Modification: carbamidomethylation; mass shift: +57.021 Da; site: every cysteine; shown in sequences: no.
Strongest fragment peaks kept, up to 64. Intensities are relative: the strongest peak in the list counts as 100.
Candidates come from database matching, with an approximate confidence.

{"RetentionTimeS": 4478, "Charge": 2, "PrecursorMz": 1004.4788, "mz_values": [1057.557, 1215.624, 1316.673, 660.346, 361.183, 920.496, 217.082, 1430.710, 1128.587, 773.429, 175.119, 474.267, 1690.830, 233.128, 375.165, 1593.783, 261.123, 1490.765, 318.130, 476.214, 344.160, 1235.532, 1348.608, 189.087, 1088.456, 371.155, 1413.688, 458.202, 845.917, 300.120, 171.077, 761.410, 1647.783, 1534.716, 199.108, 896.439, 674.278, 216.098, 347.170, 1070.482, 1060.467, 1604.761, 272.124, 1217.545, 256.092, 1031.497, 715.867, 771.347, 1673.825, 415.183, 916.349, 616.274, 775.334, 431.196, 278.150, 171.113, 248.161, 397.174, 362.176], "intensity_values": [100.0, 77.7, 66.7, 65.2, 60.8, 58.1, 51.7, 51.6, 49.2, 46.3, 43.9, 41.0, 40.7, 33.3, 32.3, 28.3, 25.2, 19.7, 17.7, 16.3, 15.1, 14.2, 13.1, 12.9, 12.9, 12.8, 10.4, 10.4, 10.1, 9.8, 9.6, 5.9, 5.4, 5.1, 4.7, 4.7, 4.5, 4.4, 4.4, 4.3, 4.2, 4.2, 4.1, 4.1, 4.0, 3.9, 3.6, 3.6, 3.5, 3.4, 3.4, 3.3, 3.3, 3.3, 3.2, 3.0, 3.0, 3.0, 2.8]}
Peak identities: int. IG 171.113; y1+ 175.119; a2+ 189.087; int. TP 199.108; int. NT 216.098; b2+ 217.082; int. PY-CO 233.128; int. PY 261.123; b3-H2O+ 300.120; b3+ 318.130; y3-NH3+ 344.160; y3+ 361.183; int. PYN 375.165; b4-H2O+ 397.174; b4+ 415.183; y4+ 474.267; int. TPYN 476.214; y5+ 660.346; b6-H2O+ 674.278; y12++ 715.867; y6+ 773.429; b7-H2O+ 775.334; y14++ 845.917; y15++ 896.439; y7+ 920.496; y8+ 1057.557; a10+ 1060.467; b10+ 1088.456; y9+ 1128.587; y10+ 1215.624; b11+ 1235.532; y11+ 1316.673; b12+ 1348.608; y12-NH3+ 1413.688; y12+ 1430.710; y13+ 1593.783; b14+ 1647.783; y14-NH3+ 1673.825; y14+ 1690.830
Interpretation: TDTPYNTSAHFLWIGER
Match confidence: near certain, 99%
Other candidates: n/a
Mods: none | Calculated monoisotopic mass: 2006.9486 Da | Intensity explained: 90% | Bonds covered: 14 of 16 | Neutral mass: 2006.943 Da | Stretches of unproven order: T1-D2, G15-E16

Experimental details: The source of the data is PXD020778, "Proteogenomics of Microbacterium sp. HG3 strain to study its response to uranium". The origin of the sample is Microbacterium sp. Recorded for this sample: strain: HG3. enzyme=trypsin. Instrument | Q Exactive HF.